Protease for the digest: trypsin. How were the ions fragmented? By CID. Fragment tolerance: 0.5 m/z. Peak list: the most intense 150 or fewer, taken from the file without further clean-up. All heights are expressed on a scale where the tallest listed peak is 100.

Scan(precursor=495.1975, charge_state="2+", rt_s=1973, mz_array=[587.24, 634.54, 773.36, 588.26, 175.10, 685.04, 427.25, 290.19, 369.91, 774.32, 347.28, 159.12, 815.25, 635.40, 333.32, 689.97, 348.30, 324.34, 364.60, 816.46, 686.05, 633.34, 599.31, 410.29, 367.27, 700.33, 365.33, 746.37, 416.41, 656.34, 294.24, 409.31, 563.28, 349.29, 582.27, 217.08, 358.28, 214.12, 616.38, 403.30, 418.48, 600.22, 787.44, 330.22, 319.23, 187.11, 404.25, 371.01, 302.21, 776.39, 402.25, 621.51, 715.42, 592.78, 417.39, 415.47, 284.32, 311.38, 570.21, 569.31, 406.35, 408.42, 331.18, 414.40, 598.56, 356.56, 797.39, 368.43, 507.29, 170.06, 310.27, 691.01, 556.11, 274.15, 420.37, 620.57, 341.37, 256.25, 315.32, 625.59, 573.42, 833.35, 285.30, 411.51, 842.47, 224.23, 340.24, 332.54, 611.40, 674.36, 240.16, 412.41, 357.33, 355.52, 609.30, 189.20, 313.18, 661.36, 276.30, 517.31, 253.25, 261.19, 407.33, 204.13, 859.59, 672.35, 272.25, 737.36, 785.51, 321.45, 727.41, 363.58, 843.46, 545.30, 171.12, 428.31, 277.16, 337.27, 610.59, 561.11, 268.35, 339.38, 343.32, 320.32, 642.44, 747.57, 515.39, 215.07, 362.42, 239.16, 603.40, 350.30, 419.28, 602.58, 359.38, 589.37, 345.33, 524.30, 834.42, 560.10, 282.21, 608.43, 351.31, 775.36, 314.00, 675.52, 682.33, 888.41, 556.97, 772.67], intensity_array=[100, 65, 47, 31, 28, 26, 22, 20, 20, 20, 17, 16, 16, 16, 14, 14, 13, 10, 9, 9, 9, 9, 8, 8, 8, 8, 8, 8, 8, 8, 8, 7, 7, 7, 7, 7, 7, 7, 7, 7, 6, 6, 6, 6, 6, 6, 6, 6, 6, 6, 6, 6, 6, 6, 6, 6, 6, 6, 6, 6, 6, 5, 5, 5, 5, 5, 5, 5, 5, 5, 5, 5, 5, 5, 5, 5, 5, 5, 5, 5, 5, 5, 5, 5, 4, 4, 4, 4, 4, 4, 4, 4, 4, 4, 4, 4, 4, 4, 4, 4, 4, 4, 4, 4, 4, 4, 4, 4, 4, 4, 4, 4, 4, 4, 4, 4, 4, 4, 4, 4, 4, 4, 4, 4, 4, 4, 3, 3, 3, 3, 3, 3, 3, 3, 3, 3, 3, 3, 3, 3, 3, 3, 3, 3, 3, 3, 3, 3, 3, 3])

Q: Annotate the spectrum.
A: 175.10 y1 +R; 290.19 y2 +D; 427.25 y3 +H; 587.24 y4 +C(+57.02); 773.36 y5 +W; 888.41 y6 +D; 217.08 b2 +TD; 563.28 b4 +WC(+57.02); 700.33 b5 +H; 815.25 b6 +D; 410.29 y3-NH3; 159.12 imm(W); 428.31 y3 13C; 588.26 y4 13C; 774.32 y5 13C

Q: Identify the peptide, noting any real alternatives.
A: TDWC(+57.02)HDR
Reliability: 99%

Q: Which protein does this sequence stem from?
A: rRNA methyltransferase (B9G79_15000, A0A1Z3NBE0, Bdellovibrio bacteriovorus), residues 225 to 231.

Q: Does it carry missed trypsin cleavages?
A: The peptide contains none.